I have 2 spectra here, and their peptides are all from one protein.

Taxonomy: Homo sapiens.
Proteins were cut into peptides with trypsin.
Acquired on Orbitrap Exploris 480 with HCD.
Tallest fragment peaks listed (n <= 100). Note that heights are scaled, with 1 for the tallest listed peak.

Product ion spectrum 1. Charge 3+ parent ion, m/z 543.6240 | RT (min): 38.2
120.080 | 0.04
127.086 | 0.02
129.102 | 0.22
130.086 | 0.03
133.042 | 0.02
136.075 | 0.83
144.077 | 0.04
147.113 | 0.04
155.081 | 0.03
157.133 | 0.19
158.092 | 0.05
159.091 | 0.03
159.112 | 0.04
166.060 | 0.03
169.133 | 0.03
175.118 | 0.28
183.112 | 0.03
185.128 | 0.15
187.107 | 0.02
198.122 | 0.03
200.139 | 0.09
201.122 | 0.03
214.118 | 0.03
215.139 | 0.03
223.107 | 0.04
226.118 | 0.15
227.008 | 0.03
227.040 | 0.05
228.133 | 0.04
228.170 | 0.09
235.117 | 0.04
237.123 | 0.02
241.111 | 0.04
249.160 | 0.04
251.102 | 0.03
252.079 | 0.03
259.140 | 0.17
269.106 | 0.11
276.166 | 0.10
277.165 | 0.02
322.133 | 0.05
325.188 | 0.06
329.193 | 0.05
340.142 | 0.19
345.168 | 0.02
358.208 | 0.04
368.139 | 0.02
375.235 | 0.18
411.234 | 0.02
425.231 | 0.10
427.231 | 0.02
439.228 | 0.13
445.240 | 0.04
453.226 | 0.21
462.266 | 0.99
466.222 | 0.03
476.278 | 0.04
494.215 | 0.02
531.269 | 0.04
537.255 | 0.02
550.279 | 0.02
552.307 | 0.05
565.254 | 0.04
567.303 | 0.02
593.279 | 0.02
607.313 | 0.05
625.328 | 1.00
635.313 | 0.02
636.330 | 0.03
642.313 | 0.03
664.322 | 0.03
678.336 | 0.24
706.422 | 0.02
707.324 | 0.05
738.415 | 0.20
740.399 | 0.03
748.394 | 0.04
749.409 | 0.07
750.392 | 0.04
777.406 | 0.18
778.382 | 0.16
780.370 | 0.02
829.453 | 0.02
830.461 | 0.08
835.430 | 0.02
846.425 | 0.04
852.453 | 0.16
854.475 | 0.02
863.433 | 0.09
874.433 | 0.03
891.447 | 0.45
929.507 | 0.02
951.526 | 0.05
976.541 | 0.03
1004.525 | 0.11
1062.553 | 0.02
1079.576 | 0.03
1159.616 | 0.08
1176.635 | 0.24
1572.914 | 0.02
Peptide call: IAMHPQVNIYSVTR - 99%
Peaks accounted for:
ion	m/z
y5	625.328
y4	462.266
Y immonium	136.075
b8	891.447
y1	175.118
y10	1176.635
b6	678.336
b4	453.226
y6	738.415
a2	157.133
int AMH	340.142
y3	375.235
b7	777.406
y2-NH3	259.140
y7	852.453
b2	185.128
int PQ	226.118
int PQVN	439.228
int MH	269.106
b9	1004.525
y2	276.166
a4	425.231
int QV-CO	200.139
y10-NH3	1159.616
a7	749.409
int PQV	325.188
y1-NH3	158.092
y5-H2O	607.313
y8	951.526
int SV-CO	159.112
int MH-CO	241.111
int YS-CO	223.107
y4-NH3	445.240
int HP	235.117
y3-NH3	358.208
int QV	228.133
a9	976.541
y9	1079.576
int YS	251.102
int VN	214.118
int PQ-CO	198.122
int VT	201.122
int VT-H2O	183.112
int SV	187.107
y7-NH3	835.430
b5	550.279
int MHPQ	494.215
y9-NH3	1062.553

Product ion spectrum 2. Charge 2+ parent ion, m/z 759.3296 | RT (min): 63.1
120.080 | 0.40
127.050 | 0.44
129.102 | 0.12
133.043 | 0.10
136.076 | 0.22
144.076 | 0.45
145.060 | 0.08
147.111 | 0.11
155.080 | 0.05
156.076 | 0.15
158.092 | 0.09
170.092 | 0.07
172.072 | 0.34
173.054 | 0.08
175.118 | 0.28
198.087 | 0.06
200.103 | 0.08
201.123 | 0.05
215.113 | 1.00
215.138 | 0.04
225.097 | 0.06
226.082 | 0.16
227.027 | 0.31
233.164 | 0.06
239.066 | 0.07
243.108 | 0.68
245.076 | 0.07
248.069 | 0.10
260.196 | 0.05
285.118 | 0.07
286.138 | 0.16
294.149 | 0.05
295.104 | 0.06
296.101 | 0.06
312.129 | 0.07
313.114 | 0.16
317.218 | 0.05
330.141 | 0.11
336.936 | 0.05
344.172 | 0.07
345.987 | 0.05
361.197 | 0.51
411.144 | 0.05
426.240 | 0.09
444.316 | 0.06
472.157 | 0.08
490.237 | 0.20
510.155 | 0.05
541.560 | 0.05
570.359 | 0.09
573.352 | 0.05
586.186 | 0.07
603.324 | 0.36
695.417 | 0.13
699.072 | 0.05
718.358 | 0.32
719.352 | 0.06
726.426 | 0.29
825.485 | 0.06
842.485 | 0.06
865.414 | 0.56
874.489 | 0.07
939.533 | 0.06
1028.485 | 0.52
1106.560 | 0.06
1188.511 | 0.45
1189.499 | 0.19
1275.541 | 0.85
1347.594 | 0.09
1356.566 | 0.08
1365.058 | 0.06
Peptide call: [+57.0215]-NASC[+57.0215]YFDIEWR - 85%
Peaks accounted for:
ion	m/z
a2	215.113
y9	1275.541
b2	243.108
y6	865.414
y7	1028.485
y2	361.197
a1	144.076
y8	1188.511
F immonium	120.080
y4	603.324
b1	172.072
y5	718.358
y1	175.118
Y immonium	136.076
y3	490.237
b3-NH3	313.114
b2-NH3	226.082
b3	330.141
C(cam) immonium	133.043
int SC[+57.0215]	248.069
y1-NH3	158.092
b4-H2O	472.157
b3-H2O	312.129
y2-NH3	344.172
b2-H2O	225.097

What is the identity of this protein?
Fascin (FSCN1, Q16658).

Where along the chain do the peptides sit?
IAMHPQVNIYSVTR (136-149), NASCYFDIEWR (331-341).

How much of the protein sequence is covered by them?
Coverage by residue: 25 of 493 (5%).